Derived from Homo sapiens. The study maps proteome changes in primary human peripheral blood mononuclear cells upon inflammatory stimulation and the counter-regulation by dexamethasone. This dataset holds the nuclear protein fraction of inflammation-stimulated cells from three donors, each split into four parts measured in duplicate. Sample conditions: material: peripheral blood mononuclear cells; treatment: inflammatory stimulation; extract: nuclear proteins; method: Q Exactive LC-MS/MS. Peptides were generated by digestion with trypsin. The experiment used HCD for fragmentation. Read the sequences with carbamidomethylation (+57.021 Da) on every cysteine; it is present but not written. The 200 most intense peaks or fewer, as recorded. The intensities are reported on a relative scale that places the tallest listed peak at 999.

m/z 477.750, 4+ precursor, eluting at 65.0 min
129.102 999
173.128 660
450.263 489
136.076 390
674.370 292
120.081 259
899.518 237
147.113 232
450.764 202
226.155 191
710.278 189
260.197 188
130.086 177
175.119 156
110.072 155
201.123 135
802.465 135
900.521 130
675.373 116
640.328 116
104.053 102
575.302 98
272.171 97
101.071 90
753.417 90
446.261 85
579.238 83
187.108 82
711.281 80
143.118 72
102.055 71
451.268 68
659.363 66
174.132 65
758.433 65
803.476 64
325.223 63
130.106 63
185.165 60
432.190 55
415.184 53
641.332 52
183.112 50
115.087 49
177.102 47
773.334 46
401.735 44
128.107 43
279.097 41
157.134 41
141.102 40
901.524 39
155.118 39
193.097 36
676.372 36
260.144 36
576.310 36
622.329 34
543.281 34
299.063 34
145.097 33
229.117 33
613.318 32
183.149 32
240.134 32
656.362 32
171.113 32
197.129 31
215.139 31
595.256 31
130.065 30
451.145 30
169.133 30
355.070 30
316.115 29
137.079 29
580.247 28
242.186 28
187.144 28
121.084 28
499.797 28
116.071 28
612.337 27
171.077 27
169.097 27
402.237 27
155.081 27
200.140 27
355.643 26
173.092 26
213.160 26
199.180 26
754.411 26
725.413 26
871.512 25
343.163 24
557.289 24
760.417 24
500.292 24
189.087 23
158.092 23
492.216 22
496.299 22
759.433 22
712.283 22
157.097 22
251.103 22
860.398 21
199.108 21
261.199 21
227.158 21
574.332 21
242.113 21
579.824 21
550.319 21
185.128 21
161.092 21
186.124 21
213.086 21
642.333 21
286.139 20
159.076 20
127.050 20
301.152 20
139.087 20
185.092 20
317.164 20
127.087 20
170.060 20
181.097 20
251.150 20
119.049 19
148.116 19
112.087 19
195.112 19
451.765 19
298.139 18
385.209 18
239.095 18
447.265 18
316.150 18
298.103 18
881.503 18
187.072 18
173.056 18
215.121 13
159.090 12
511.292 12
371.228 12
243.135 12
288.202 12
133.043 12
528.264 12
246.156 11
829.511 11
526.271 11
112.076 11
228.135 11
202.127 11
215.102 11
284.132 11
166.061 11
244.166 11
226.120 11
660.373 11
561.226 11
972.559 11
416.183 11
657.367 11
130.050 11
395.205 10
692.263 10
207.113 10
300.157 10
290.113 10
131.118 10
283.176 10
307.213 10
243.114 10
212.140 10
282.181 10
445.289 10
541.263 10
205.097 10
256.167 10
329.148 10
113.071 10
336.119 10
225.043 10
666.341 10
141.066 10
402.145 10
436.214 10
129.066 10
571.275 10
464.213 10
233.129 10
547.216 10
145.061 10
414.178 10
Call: MKGDYDVTVPKVEGEIK - 99%
Modified residues: none
Formula: C84H138N20O28S
Matched intensity: 52%
Backbone bonds with an ion: 14 of 16
Species: Homo sapiens
Measured neutral mass: 1906.971 Da
Stretches of unproven order: M1-K2, G14-E15
Identified fragments:
m/z 102.06: Imm-E
m/z 104.05: Imm-M
m/z 129.10: y1-H2O
m/z 130.09: y1-NH3
m/z 136.08: Imm-Y
m/z 137.08: Imm-Y iso1
m/z 147.11: y1
m/z 148.12: y1 iso1
m/z 215.12: y4-NH3++
m/z 242.19: y2-H2O
m/z 260.14: b2
m/z 260.20: y2
m/z 261.20: y2 iso1
m/z 286.14: VEG internal
m/z 298.10: EGE-H2O internal
m/z 298.14: DVT-H2O internal
m/z 300.16: GEI internal
m/z 301.15: KGD internal
m/z 316.12: EGE internal
m/z 316.15: DVT internal
m/z 317.16: b3
m/z 325.22: VPK internal
m/z 336.12: GDY internal
m/z 355.64: b6++
m/z 371.23: y3-H2O
m/z 401.74: y7++
m/z 402.24: y7++ iso1
m/z 414.18: b4-H2O
m/z 415.18: VEGE internal
m/z 416.18: VEGE internal iso1
m/z 432.19: b4
m/z 446.26: y4
m/z 447.27: y4 iso1
m/z 450.26: y8++
m/z 450.76: y8++ iso1
m/z 451.15: GDYD internal
m/z 451.27: y8++ iso2
m/z 451.77: y8++ iso3
m/z 464.21: KGDY internal
m/z 499.80: y9++
m/z 550.32: y10++
m/z 557.29: y5-H2O
m/z 575.30: y5
m/z 576.31: y5 iso1
m/z 595.26: b5
m/z 640.33: PKVEGE internal
m/z 641.33: PKVEGE internal iso1
m/z 642.33: PKVEGE internal iso2
m/z 656.36: y6-H2O
m/z 657.37: y6-H2O iso1
m/z 674.37: y6
m/z 675.37: y6 iso1
m/z 676.37: y6 iso2
m/z 710.28: b6
m/z 711.28: b6 iso1
m/z 712.28: b6 iso2
m/z 802.47: y7
m/z 881.50: y8-H2O
m/z 899.52: y8
m/z 900.52: y8 iso1
m/z 901.52: y8 iso2